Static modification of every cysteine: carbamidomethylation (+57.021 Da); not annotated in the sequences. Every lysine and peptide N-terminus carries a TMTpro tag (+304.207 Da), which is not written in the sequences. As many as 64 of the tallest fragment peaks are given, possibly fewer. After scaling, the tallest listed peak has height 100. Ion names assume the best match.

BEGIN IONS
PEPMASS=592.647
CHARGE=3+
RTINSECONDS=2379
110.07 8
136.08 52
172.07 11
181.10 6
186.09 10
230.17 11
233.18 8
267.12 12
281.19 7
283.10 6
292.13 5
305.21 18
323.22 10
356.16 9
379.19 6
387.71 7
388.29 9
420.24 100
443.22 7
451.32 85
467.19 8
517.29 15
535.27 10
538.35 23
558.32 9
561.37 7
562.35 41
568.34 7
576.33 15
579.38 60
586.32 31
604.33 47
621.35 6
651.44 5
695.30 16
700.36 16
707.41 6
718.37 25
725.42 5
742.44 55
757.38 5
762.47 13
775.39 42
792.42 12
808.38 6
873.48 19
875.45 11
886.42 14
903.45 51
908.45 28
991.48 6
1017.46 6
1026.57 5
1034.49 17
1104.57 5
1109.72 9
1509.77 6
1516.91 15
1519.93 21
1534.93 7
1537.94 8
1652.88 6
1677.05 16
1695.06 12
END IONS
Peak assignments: 451.32 y1+ +K; 579.38 y2+ +Q; 742.44 y3+ +Y; 873.48 y4+ +M; 420.24 b1+ +D; 517.29 b2+ +P; 604.33 b3+ +S; 718.37 b4+ +N; 775.39 b5+ +G; 903.45 b6+ +Q; 1034.49 b7+ +M; 561.37 y2-H2O+; 562.35 y2-NH3+; 725.42 y3-NH3+; 586.32 b3-H2O+; 700.36 b4-H2O+; 757.38 b5-H2O+; 886.42 b6-NH3+; 1017.46 b7-NH3+; 576.33 a3+; 875.45 a6+; 172.07 int(NG); 186.09 int(GQ); 292.13 int(YQ); 356.16 int(PSNG); 136.08 imm(Y); 305.21 cleaved tag
Putative peptide: DPSNGQMYQK
Confidence: 0.99
Monoisotopic mass: 1774.9169 Da
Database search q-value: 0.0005
Species: Rattus norvegicus
Measured neutral mass: 1774.919 Da
Order not fixed by the main ion series: none

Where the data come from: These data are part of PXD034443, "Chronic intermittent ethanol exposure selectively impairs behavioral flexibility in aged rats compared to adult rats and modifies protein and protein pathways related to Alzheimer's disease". The material is from Rattus norvegicus. Sample details: material: hippocampus; time: aged (70 weeks old at start); tmt mix: ethanol gavage and water gavage rats; fraction: 1. The protease here was trypsin. MS used: Q Exactive HF.